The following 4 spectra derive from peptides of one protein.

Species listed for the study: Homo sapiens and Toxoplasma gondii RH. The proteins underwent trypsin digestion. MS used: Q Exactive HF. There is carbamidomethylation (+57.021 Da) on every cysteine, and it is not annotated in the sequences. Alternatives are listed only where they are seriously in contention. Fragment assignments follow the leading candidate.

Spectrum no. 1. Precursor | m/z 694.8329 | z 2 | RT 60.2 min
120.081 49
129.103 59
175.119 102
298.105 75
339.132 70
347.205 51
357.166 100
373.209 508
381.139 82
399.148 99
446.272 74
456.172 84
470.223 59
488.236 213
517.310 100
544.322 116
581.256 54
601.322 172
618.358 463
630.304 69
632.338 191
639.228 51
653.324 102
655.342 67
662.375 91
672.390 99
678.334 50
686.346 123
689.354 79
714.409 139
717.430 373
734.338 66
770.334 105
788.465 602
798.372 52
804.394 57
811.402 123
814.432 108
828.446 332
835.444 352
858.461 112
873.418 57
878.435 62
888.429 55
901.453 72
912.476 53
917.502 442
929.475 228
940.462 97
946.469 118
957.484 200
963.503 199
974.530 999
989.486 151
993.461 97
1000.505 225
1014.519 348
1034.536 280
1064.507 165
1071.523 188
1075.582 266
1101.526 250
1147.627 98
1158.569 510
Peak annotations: 373.209 y3; 488.236 y4; 601.322 y5; 714.409 y6; 828.446 y7; 957.484 y8; 1014.519 y9; 1101.526 y10; 1158.569 y11; 630.304 y12 2+; 129.103 y1-H2O; 470.223 y4-H2O; 940.462 y8-NH3; 770.334 b8-H2O
Leading candidate: ETGSGENLLDPEK (confidence 99%)

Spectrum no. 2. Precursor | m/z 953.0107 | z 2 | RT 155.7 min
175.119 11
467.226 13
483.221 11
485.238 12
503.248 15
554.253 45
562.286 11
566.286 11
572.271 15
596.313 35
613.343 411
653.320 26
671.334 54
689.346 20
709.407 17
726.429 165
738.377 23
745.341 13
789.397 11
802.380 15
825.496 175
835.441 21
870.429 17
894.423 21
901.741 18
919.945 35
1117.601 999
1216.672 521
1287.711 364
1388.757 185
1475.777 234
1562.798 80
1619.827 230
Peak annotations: 175.119 y1; 613.343 y6; 726.429 y7; 825.496 y8; 1117.601 y10; 1216.672 y11; 1287.711 y12; 1388.757 y13; 1475.777 y14; 1619.827 y16; 689.346 b8; 596.313 y6-NH3; 709.407 y7-NH3; 671.334 b8-H2O
Leading candidate: VSVGSSTAVYEVLPGNIGR (confidence 99%)

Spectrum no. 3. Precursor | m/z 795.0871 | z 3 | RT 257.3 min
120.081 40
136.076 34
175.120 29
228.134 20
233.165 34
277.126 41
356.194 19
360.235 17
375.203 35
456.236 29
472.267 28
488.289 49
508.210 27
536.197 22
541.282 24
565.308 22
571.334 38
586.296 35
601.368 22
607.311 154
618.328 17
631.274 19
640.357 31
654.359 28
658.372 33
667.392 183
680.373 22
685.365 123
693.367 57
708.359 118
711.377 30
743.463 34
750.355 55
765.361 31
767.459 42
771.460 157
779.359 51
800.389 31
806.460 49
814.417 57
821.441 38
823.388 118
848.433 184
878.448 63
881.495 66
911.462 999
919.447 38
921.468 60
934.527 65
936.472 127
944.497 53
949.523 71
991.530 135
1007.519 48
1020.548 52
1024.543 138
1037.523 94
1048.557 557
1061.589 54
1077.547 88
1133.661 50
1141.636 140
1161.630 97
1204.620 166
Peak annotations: 607.311 y5; 708.359 y6; 823.388 y7; 936.472 y8; 1037.523 y9; 472.267 b4; 571.334 b5; 658.372 b6; 771.460 b7; 934.527 b8; 991.530 b9; 1048.557 b10; 1161.630 b11; 919.447 y8-NH3; 640.357 b6-H2O; 743.463 a7; 228.134 int GGI; 356.194 int GIAN; 120.081 F immonium; 136.076 Y immonium
Leading candidate: RFPAVSLYGGIANTLDTPFTDK (confidence 99%)

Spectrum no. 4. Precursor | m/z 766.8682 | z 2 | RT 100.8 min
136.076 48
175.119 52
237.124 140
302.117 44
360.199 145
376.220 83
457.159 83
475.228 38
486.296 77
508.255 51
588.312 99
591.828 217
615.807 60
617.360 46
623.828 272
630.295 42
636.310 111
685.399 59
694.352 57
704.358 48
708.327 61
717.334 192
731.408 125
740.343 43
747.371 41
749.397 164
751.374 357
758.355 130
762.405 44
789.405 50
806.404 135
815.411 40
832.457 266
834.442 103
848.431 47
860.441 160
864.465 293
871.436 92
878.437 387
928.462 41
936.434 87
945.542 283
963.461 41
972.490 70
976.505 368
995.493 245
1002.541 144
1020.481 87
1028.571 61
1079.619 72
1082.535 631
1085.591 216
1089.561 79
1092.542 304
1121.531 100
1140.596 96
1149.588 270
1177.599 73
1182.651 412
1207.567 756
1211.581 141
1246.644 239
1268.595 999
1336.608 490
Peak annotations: 175.119 y1; 508.255 y4; 636.310 y5; 749.397 y6; 878.437 y7; 1092.542 y9; 1207.567 y10; 1336.608 y11; 717.334 y12 2+; 860.441 y7-H2O; 708.327 y12-H2O 2+; 758.355 parent-NH3 2+; 457.159 int PEDD
Leading candidate: VPEDDVELQAFDR (confidence 99%)
Another precursor seems to contribute: WTPGM[+15.9949]LTNQITQK/2 at m/z 767.40, with 376.220 y3; 617.360 y5; 731.408 y6; 832.457 y7; 945.542 y8; 1246.644 y11

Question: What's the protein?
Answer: Transmembrane protein (BN1205_056640, V4ZDB4, Toxoplasma gondii).